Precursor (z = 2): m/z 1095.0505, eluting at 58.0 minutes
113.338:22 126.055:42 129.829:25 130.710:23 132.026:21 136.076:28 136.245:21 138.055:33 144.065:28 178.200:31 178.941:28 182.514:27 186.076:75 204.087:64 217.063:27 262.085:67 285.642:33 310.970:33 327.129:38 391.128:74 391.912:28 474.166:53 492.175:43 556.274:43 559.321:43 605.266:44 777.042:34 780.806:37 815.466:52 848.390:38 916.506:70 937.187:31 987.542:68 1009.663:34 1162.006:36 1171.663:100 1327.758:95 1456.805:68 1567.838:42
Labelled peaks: y5 559.321, y7 815.466, y8 916.506, y9 987.542, y11 1171.663, y13 1327.758, y14 1456.805, b2 262.085, b3 391.128, b4 492.175, b5 605.266, y15-NH3 1567.838, b3-CH4SO 327.129, b4-H2O 474.166
Interpretation: M(+15.99)NETLQEGVALATE(+14.02)INNALK, very likely
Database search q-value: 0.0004 | Organism: Prevotella intermedia | Stretches of unproven order: M1-N2, G8-V9, A10-L11, E14-I15, N16-K20

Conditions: The sample was taken from Prevotella intermedia ATCC 25611 = DSM 20706. Sample details: strain: ATCC 25611. Proteins were cut into peptides with trypsin. Instrument | Orbitrap Fusion Lumos.